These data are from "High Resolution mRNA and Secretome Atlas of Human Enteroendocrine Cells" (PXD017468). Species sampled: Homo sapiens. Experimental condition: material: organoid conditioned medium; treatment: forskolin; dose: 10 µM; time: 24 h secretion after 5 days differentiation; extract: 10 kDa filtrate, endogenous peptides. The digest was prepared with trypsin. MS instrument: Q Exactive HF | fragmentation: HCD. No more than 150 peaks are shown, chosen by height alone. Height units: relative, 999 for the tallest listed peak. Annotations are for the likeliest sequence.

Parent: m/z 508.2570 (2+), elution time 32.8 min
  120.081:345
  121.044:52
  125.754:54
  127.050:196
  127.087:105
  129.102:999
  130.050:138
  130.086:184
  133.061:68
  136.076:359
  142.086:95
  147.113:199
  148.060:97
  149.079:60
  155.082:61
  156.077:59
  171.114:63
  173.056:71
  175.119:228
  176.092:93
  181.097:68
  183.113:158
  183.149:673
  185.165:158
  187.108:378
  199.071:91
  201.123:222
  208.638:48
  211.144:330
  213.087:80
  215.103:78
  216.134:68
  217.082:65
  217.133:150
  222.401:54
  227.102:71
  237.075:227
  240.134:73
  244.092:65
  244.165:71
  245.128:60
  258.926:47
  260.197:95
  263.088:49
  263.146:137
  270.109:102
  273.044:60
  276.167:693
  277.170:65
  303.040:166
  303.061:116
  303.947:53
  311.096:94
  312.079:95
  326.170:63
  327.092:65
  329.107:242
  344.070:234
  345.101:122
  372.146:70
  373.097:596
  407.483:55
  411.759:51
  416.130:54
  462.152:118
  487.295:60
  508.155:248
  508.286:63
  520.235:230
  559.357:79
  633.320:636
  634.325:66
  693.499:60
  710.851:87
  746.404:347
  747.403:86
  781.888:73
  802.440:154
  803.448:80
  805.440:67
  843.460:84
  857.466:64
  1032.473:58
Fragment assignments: 175.119 (y1), 276.167 (y2), 520.235 (y4), 633.320 (y5), 746.404 (y6), 843.460 (y7), 173.056 (b2), 270.109 (b3), 277.170 (y2 13C), 634.325 (y5 13C), 747.403 (y6 13C)
Proposed sequence: GDPLLEDTR
Match confidence: 99%
Error: +1.2 ppm
Bond coverage: 6 of 8
Species: Homo sapiens
Precursor neutral mass: 1014.499 Da
Order not shown by the fragments: G1-D2, E6-D7